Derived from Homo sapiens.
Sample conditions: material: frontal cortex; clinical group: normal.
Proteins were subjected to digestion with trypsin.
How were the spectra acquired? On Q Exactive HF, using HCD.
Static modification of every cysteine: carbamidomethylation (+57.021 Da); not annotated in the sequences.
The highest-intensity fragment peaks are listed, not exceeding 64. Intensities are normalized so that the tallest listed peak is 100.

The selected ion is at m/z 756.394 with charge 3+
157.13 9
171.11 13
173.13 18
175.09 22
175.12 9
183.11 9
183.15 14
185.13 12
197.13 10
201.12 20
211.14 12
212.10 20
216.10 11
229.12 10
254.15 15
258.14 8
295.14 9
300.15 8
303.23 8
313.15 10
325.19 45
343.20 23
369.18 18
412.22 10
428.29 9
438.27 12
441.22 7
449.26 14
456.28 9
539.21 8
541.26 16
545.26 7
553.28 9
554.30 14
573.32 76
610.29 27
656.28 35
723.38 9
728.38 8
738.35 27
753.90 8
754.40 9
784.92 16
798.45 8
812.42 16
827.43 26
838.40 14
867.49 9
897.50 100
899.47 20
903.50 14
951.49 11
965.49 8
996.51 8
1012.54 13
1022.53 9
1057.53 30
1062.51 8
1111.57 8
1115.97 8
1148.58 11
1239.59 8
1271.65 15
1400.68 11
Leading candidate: AALSLPTNVEDVCPNIPSLEK
Match confidence: 0.90
Modified residues: only the fixed ones | Chemical formula: C98H163N25O34S | Matched intensity: 44% | Species: Homo sapiens | Residues whose order the peaks leave open: A1-S4, P6-V9, P14-I16, P17-K21
Fragment matches: 897.50 y8 | 573.32 y5 | 325.19 b4-H2O | 656.28 PTNVED internal | 1057.53 y9 | 343.20 b4 | 541.26 PTNVE internal | 1271.65 y11 | 449.26 y8^2 | 438.27 b5-H2O | 1400.68 y12 | 412.22 PTNV internal | 313.15 PTN internal | 428.29 a5 | 295.14 PTN-H2O internal | 867.49 b9 | 456.28 b5 | 1111.57 b11 | 258.14 y2-H2O